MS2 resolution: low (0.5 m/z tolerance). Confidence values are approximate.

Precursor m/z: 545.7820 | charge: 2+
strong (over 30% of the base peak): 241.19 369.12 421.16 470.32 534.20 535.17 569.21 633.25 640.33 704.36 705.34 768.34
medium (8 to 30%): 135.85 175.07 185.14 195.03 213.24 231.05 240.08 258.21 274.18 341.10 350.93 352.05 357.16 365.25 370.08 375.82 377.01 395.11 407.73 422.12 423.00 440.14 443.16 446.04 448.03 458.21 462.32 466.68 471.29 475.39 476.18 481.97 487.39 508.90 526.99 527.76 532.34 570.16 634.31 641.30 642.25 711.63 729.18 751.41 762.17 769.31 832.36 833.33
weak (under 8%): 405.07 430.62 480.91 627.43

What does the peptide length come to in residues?
Number of residues: 9.

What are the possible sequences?
  EEQAVLM(ox)VR: 99%

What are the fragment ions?
175.07 is y1, 231.05 is a2, 274.18 is y2, 369.12 is b3-H2O, 421.16 is y3, 422.12 is y3 M+1, 440.14 is b4-H2O, 458.21 is b4, 534.20 is y4, 535.17 is y4 M+1, 633.25 is y5, 634.31 is y5 M+1, 704.36 is y6, 832.36 is y7

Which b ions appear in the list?
b4.

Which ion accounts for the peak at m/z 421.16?
What appears at m/z 421.16 is y3, namely the last 3 residues (MVR), charge 1+.

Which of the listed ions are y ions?
y1, y2, y3, y4, y5, y6 and y7.